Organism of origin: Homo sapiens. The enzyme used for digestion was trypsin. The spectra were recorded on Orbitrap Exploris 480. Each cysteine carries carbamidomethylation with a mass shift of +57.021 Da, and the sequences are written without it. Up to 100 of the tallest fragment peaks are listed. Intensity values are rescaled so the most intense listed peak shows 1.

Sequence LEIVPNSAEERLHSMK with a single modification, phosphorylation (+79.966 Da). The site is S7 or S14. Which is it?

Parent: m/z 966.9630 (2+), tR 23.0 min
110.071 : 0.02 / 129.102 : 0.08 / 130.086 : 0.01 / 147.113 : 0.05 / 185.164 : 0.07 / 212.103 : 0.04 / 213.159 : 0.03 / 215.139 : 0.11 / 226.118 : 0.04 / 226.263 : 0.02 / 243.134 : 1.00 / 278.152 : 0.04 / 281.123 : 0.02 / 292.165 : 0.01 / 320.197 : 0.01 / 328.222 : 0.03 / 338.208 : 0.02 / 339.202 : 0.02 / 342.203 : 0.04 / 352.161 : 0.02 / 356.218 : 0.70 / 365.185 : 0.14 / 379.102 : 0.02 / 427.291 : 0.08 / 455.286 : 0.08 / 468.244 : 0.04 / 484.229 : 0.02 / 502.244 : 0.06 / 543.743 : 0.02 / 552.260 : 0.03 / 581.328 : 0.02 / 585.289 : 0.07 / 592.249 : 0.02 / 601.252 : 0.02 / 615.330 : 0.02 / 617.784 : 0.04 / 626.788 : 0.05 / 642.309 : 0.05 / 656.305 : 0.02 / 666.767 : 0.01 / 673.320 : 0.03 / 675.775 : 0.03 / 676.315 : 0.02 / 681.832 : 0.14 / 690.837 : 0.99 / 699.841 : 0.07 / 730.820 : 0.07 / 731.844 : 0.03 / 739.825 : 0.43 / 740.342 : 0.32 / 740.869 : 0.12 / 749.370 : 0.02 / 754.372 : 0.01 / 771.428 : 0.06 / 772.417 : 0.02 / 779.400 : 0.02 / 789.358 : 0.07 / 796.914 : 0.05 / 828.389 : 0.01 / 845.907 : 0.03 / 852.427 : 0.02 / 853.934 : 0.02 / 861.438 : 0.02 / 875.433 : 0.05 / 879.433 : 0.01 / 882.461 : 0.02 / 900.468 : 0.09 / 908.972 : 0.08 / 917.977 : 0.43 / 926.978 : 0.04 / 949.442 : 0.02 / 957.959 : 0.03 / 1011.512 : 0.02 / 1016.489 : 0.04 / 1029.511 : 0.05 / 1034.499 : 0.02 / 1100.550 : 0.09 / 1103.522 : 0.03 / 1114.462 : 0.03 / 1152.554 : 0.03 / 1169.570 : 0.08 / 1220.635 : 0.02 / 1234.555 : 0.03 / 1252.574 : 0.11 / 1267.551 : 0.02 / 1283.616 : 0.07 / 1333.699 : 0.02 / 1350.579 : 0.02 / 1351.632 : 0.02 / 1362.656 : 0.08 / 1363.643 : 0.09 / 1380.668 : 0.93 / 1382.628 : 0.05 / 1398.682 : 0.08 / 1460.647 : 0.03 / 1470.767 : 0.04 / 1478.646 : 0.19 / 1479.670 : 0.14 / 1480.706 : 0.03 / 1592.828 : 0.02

The fragment evidence, y3 at 365.185, y7 at 900.468 and y9 at 1100.550, agrees with S7 but not with S14. With the modification at S7, the peptide reads LEIVPNS(+79.97)AEERLHSMK.

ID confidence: confident
Peak identities:
- y1, 147.113
- y2, 278.152
- y3, 365.185
- y4, 502.244
- y5, 615.330
- y6, 771.428
- y7, 900.468
- y8, 1029.511
- y9, 1100.550
- y10, 1267.551
- y12, 1478.646
- y12++, 739.825
- y13++, 789.358
- y14++, 845.907
- b2, 243.134
- b3, 356.218
- b4, 455.286
- b14++, 828.389
- y1-H2O, 129.102
- y1-NH3, 130.086
- y4-H2O, 484.229
- y7-H2O, 882.461
- y10-H3PO4, 1169.570
- y10-H3PO4++, 585.289
- y11-H3PO4, 1283.616
- y11-H3PO4++, 642.309
- y12-H3PO4, 1380.668
- y12-H3PO4++, 690.837
- y12-H2O++, 730.820
- y14-H3PO4, 1592.828
- y14-H3PO4++, 796.914
- y15-H3PO4++, 861.438
- b3-H2O, 338.208
- b11-H3PO4, 1220.635
- b12-H3PO4, 1333.699
- b13-H3PO4, 1470.767
- b14-H3PO4++, 779.400
- a2, 215.139
- a3, 328.222
- a4, 427.291
- prec-H3PO4++, 917.977
- prec-H2O++, 957.959
- int IV-CO, 185.164
- int PN, 212.103
- int IV, 213.159
- int EIV, 342.203
- int PNS(+79.97), 379.102
- imm(H), 110.071